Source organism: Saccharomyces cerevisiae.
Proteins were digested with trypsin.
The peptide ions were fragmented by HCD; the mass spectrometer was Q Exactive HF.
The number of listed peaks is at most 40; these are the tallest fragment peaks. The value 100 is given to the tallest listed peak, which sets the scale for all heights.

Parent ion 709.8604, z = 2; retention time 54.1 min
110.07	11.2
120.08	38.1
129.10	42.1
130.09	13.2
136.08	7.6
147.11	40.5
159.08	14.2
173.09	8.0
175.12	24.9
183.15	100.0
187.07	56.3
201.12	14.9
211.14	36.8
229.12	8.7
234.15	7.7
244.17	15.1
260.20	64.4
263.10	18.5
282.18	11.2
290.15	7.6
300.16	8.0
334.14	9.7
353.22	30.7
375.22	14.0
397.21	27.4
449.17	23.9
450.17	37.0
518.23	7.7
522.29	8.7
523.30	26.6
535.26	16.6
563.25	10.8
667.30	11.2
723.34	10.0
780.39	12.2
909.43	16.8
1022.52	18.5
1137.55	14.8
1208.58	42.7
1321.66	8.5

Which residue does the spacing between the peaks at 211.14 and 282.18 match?
The distance between the peaks is 71.04, which fits the residue mass of alanine (A), 71.04.

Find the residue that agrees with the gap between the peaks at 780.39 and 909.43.
A difference of 129.04 is observed; it matches glutamate (E), residue mass 129.04.

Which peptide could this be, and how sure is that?
PIADIELFTEDR (confidence 99%)

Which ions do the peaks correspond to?
175.12 → y1
290.15 → y2
667.30 → y5
780.39 → y6
909.43 → y7
1022.52 → y8
1137.55 → y9
1208.58 → y10
1321.66 → y11
211.14 → b2
282.18 → b3
397.21 → b4
183.15 → a2
159.08 → internal AD-28
187.07 → internal AD
201.12 → internal DI-28
229.12 → internal DI
300.16 → internal IAD
120.08 → imm(F)

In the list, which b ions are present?
b2, b3 and b4.